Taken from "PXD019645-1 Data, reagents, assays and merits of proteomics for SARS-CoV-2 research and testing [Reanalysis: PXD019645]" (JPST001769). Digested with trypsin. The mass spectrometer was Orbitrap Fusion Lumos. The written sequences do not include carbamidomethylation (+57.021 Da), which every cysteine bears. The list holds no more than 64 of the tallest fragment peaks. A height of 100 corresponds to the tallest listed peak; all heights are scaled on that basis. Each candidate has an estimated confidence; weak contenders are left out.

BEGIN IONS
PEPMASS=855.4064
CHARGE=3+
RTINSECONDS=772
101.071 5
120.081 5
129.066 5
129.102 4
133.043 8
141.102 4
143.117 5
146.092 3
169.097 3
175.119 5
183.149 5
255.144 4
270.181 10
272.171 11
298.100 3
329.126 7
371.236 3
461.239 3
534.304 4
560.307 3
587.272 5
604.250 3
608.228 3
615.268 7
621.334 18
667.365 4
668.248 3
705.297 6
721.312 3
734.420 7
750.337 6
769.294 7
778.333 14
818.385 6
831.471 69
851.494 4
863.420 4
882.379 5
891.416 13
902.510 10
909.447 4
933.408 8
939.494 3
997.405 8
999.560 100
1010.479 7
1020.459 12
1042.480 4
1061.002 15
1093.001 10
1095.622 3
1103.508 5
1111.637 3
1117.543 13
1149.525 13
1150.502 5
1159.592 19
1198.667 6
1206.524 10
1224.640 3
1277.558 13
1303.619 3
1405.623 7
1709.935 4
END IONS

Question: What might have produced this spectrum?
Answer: GIFCHYLEEGAQCPAPLSYVPR
How sure: near certain, 99%

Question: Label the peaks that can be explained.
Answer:
  101.071 imm. Q
  120.081 imm. F
  129.066 GA internal
  133.043 imm. C(cam)
  141.102 PA-28 internal
  143.117 a2
  169.097 PA internal
  175.119 y1
  255.144 y2-17
  272.171 y2
  329.126 CPA internal
  371.236 y3
  461.239 PLSY internal
  534.304 y4
  560.307 PLSYV internal
  587.272 a5
  608.228 FCHY internal
  615.268 b5
  621.334 y5
  734.420 y6
  750.337 a6
  778.333 b6
  831.471 y7
  863.420 a7
  891.416 b7
  902.510 y8
  999.560 y9
  1020.459 b8
  1159.592 y10
  1206.524 b10
  1277.558 b11
  1405.623 b12

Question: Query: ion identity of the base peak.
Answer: The ion observed at m/z 999.560 is y9. It represents the last 9 residues (PAPLSYVPR), charge 1+.

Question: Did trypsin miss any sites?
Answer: No missed sites.

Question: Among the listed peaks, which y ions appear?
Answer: y1, y2, y3, y4, y5, y6, y7, y8, y9 and y10.

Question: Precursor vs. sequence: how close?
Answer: A theoretical m/z of 855.4069 puts the error at -0.6 ppm.